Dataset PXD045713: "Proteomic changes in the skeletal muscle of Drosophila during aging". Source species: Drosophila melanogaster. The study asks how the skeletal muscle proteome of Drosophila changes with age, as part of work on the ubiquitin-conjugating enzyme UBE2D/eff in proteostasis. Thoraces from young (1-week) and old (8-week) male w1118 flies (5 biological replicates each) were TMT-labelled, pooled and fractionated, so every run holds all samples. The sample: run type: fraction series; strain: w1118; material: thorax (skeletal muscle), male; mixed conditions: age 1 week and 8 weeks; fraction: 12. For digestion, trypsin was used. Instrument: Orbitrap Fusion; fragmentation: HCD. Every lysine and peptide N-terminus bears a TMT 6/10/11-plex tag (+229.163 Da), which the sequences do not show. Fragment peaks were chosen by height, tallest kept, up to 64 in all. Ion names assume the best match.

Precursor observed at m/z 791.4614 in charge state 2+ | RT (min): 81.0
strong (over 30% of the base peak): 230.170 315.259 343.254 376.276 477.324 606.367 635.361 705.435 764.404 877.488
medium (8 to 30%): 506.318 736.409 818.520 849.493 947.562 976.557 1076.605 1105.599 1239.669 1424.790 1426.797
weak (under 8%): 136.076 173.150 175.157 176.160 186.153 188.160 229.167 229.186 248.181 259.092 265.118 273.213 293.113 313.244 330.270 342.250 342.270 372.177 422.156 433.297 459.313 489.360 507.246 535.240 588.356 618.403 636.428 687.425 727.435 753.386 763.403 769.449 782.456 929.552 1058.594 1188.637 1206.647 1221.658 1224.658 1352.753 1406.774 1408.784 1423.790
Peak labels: 376.276: y1; 477.324: y2; 606.367: y3; 705.435: y4; 818.520: y5; 947.562: y6; 1076.605: y7; 1239.669: y8; 343.254: b1; 506.318: b2; 635.361: b3; 764.404: b4; 877.488: b5; 976.557: b6; 1105.599: b7; 1206.647: b8; 459.313: y2-H2O; 588.356: y3-H2O; 687.425: y4-H2O; 929.552: y6-H2O; 1058.594: y7-H2O; 1221.658: y8-H2O; 1188.637: b8-H2O; 315.259: a1; 736.409: a4; 849.493: a5; 782.456: parent-H2O²⁺; 259.092: EE internal; 265.118: YE-CO internal; 293.113: YE internal; 372.177: EEI internal; 422.156: YEE internal; 535.240: YEEI internal; 136.076: imm. Y; 230.170: intact tag
Match: LYEEIVETK
Match probability: 99%
Modified residues: only the fixed ones
Formula: C67[13C]8H122N12[15N]2O22
Share of listed intensity explained: 86%
Backbone bonds with an ion: 8 of 8
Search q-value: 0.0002
Protein match: Cytochrome P450 9b2 (Cyp9b2, Q9V4I1)
Location: 330-338
Organism: Drosophila melanogaster
Precursor neutral mass: 1580.908 Da
Residues the ladder does not order: none